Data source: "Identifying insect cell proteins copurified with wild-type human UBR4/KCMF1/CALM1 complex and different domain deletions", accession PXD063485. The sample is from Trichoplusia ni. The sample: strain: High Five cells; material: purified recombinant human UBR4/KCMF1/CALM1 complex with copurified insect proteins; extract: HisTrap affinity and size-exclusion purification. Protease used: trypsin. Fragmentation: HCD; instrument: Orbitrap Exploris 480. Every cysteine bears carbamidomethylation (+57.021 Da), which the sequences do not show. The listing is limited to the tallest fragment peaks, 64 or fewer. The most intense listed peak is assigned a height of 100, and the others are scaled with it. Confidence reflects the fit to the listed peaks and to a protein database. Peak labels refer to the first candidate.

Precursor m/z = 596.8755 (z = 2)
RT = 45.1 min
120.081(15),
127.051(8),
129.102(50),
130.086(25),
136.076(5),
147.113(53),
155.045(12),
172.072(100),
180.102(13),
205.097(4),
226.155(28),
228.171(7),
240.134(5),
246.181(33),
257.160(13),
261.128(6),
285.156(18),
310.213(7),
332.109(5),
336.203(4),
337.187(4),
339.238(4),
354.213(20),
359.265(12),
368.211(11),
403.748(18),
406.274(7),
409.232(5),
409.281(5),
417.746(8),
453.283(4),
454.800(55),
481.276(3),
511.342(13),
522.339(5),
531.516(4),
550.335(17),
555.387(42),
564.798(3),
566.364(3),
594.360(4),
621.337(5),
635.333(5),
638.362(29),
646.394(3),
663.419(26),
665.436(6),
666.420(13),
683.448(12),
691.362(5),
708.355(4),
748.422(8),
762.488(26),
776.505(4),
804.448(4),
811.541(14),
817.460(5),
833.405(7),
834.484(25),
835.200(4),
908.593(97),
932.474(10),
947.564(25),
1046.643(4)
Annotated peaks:
* 147.113 = y(1)
* 246.181 = y(2)
* 359.265 = y(3)
* 555.387 = y(5)
* 683.448 = y(6)
* 811.541 = y(7)
* 406.274 = y(7)++
* 908.593 = y(8)
* 454.800 = y(8)++
* 511.342 = y(9)++
* 172.072 = b(2)
* 285.156 = b(3)
* 638.362 = b(6)
* 368.211 = b(7)++
* 834.484 = b(8)
* 417.746 = b(8)++
* 947.564 = b(9)
* 1046.643 = b(10)
* 129.102 = y(1)-H2O
* 130.086 = y(1)-NH3
* 228.171 = y(2)-H2O
* 666.420 = y(6)-NH3
* 155.045 = b(2)-NH3
* 621.337 = b(6)-NH3
* 817.460 = b(8)-NH3
* 409.232 = b(8)-NH3++
* 257.160 = a(3)
* 226.155 = int(PK)
* 310.213 = int(PVI)
* 339.238 = int(LPK)
* 354.213 = int(PKQ)
* 409.281 = int(PVIV)
* 453.283 = int(NLPK)
* 550.335 = int(PKQPV)
* 663.419 = int(PKQPVI)
Peptide: GNLPKQPVIVK (confidence 99%)
Modifications: none | Chemical formula: C55H97N15O14 | Share of listed intensity explained: 80% | Protein match: Large ribosomal subunit protein uL15 (LOC113508582, A0A7E5X521) | Position in protein: 115-125